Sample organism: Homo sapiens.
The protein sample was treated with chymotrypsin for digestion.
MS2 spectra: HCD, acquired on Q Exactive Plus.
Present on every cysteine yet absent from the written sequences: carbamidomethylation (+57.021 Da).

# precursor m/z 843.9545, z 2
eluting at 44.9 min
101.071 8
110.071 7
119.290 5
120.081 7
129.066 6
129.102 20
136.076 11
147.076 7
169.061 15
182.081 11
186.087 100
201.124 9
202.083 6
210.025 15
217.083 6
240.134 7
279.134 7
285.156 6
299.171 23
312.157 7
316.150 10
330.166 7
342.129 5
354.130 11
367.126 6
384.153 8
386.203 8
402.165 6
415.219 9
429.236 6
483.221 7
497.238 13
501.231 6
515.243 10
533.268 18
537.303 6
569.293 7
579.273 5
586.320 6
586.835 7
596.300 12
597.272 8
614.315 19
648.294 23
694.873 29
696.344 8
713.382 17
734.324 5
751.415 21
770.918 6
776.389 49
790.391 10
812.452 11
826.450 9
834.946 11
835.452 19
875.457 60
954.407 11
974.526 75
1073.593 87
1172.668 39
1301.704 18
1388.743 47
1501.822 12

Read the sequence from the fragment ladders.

Precursor m/z 843.9545 at 2+ works out to 1685.894 Da neutral mass.

The y ladder begins at 19.018 (water plus a proton) and is read from the C-terminus:
y1 147.076: +128.058 = Q
y(n) 533.268: +386.192 = an unresolved gap
y(n) 648.294: +115.026 = D
y(n) 776.389: +128.095 = K
y(n) 875.457: +99.068 = V
y(n) 974.526: +99.069 = V
y(n) 1073.593: +99.067 = V
y(n) 1172.668: +99.075 = V
y(n) 1301.704: +129.036 = E
y(n) 1388.743: +87.039 = S
y(n) 1501.822: +113.079 = L/I
MH+ - last y ion: 185.08 = a gap consistent with A + N, or G + Q

b ladder, starting at 1.007 for a proton, read from the N-terminus:
b2 186.087: +185.080 = a gap consistent with A + N, or G + Q
b3 299.171: +113.084 = L/I
b4 386.203: +87.032 = S
b5 515.243: +129.040 = E
b6 614.315: +99.072 = V
b7 713.382: +99.067 = V
b8 812.452: +99.070 = V

Partial sequence: [gap 185.080]LSEVVVVKD[gap 386.192]Q. L is written for L/I.

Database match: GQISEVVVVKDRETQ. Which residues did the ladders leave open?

185.080: GQ, 185.080 by calculation
386.192: RET, 386.191 by calculation
Total: 1685.895 Da calculated, 1685.894 Da from the precursor.

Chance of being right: 0.99
Assignments:
  186.087 b2
  1073.593 y9
  974.526 y8
  875.457 y7
  776.389 y6
  1388.743 y12
  1172.668 y10
  694.873 y12^2
  648.294 y5
  299.171 b3
  751.415 y13^2
  614.315 b6
  835.452 parent-H2O^2 M+1
  533.268 y4
  1301.704 y11
  713.382 b7
  169.061 b2-NH3
  497.238 b5-H2O
  596.300 b6-H2O
  1501.822 y13
  812.452 b8
  834.946 parent-H2O^2
  316.150 SEV internal
  515.243 b5
  201.124 IS internal
  415.219 SEVV internal
  386.203 b4
  101.071 Imm-Q
  586.835 y10^2
  330.166 ISE internal
  147.076 y1
  312.157 ISE-H2O internal
  217.083 SE internal
  429.236 ISEV internal
  537.303 y9^2
  586.320 a6
  770.918 b14^2
  129.066 y1-H2O